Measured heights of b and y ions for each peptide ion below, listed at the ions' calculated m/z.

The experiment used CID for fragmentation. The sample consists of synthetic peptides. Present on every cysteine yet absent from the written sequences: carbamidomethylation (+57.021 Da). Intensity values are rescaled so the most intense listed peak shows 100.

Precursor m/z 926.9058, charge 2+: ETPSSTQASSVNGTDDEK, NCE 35
-----
811.861;100.0% y16^2
664.278;13.5% y6
778.321;12.4% y7
1075.490;10.2% b11
1051.454;9.0% y10
802.358;8.5% b8
1122.491;8.5% y11
964.422;8.4% y9
877.390;6.1% y8
889.390;5.3% b9
1250.550;2.9% y12
731.321;2.6% b7
607.257;2.6% y5
391.182;2.1% y3
1351.597;1.7% y13
506.209;1.6% y4
276.155;1.4% y2
1189.533;1.4% b12
763.334;1.4% y15^2
1438.629;1.4% y14
976.422;1.3% b10
1347.602;1.2% b14
676.302;1.0% y13^2
415.182;0.9% b4
603.262;0.9% b6
502.214;0.9% b5
1622.714;0.8% y16
1525.661;0.8% y15
1706.699;0.6% b17
561.749;0.5% y11^2
1577.656;0.4% b16
1462.629;0.4% b15
719.818;0.2% y14^2
1246.555;0.2% b13
-----

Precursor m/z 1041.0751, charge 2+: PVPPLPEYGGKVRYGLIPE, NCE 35
-----
919.022;100.0% b17^2
1577.832;83.2% y14
946.536;23.6% y8
847.467;20.7% y7
1351.737;19.4% y12
1188.674;19.2% y11
1787.969;16.6% y16
894.488;14.6% y16^2
504.318;14.2% b5
992.549;13.8% y18^2
1837.037;11.7% b17
1885.022;9.1% y17
1234.683;6.9% b12
893.477;6.6% b8
1390.784;6.2% b13
730.413;6.2% b7
1131.652;5.8% y10
1690.916;4.4% y15
967.549;4.2% b18^2
1135.615;3.9% b11
1074.631;3.5% y9
950.498;3.2% b9
1723.953;3.2% b16
1480.779;2.9% y13
691.366;2.3% y6
358.197;2.0% y3
1553.848;2.0% b14
1007.520;1.4% b10
601.371;1.2% b6
805.938;1.2% b15^2
1610.869;1.0% b15
777.427;0.9% b14^2
391.234;0.7% b4
471.281;0.7% y4
676.372;0.6% y12^2
695.896;0.5% b13^2
528.303;0.3% y5
294.181;0.3% b3
-----

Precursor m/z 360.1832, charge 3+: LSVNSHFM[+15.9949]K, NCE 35
-----
483.229;100.0% y8^2
439.713;43.5% y7^2
201.123;8.4% b2
390.179;6.6% y6^2
333.157;1.4% y5^2
779.350;1.2% y6
665.308;1.1% y5
319.666;0.6% b6^2
147.113;0.5% y1
578.276;0.4% y4
466.718;0.4% b8^2
294.148;0.4% y2
501.267;0.3% b5
289.641;0.3% y4^2
414.235;0.2% b4
393.201;0.2% b7^2
300.192;0.1% b3
785.394;0.1% b7
221.112;0.1% y3^2
638.326;0.1% b6
-----

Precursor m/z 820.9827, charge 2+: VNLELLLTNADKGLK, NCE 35
-----
959.552;100.0% y9
846.468;88.4% y8
1072.636;71.7% y10
745.420;43.1% y7
1185.720;40.5% y11
714.427;38.5% y13^2
445.313;26.7% y4
682.413;24.0% b6
1494.853;23.6% b14
795.497;20.5% b7
771.448;17.4% y14^2
569.329;14.2% b5
631.377;13.4% y6
1314.763;13.1% y12
657.885;12.0% y12^2
317.218;11.6% y3
593.364;9.9% y11^2
747.930;9.1% b14^2
327.203;8.9% b3
560.340;8.8% y5
1196.652;8.8% b11
1381.769;7.7% b13
456.245;7.6% b4
1081.625;6.3% b10
896.545;6.1% b8
691.388;5.9% b13^2
1010.588;4.4% b9
1427.847;3.9% y13
1324.747;3.0% b12
373.214;3.0% y7^2
480.280;2.5% y9^2
260.197;1.1% y2
1541.890;0.4% y14
-----

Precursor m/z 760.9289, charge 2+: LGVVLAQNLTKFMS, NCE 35
-----
642.887;100.0% b12^2
569.353;77.9% b11^2
708.408;52.4% b13^2
1137.699;21.9% b11
1284.767;20.0% b12
1009.604;16.2% b10
613.301;6.6% y5
908.556;6.0% b9
553.371;4.1% b6
512.254;4.0% y4
681.429;3.5% b7
384.159;3.0% y3
1039.524;2.7% y9
704.387;2.5% y13^2
369.250;2.3% b4
482.334;2.3% b5
968.487;1.8% y8
237.090;1.8% y2
626.342;1.6% y11^2
675.876;1.4% y12^2
726.385;1.3% y6
840.428;1.3% y7
795.472;1.2% b8
1152.608;1.2% y10
484.747;0.5% y8^2
1251.677;0.5% y11
270.181;0.4% b3
1415.808;0.1% b13
1350.745;0.1% y12
520.266;0.1% y9^2
-----

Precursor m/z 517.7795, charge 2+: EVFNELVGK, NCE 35
-----
403.724;100.0% y7^2
204.134;96.1% y2
303.203;56.2% y3
806.441;51.7% y7
659.372;51.6% y6
416.287;49.6% y4
545.329;31.8% y5
229.118;11.5% b2
831.425;8.5% b7
330.190;5.0% y6^2
732.356;3.5% b6
490.230;3.0% b4
376.187;2.5% b3
453.258;2.0% y8^2
619.272;2.0% b5
888.446;1.7% b8
147.113;1.0% y1
905.509;0.7% y8
273.168;0.1% y5^2
-----

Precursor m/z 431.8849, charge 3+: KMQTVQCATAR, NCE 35
-----
578.271;100.0% y5
358.692;90.3% b6^2
353.669;88.2% y6^2
588.317;78.7% b5
347.204;55.0% y3
418.241;53.6% y4
706.330;44.8% y6
294.662;44.7% b5^2
453.727;40.4% y8^2
474.225;35.2% b8^2
524.749;30.2% b9^2
388.201;28.2% b3
289.639;27.8% y5^2
489.249;25.0% b4
560.268;22.0% b10^2
246.156;19.1% y2
716.376;19.0% b6
438.707;18.3% b7^2
517.756;9.2% y9^2
583.276;6.8% y10^2
260.143;6.6% b2
245.128;6.6% b4^2
175.119;5.7% y1
209.624;2.4% y4^2
174.106;1.5% y3^2
876.407;0.9% b7
194.604;0.6% b3^2
947.444;0.5% b8
906.446;0.1% y8
1034.505;0.1% y9
-----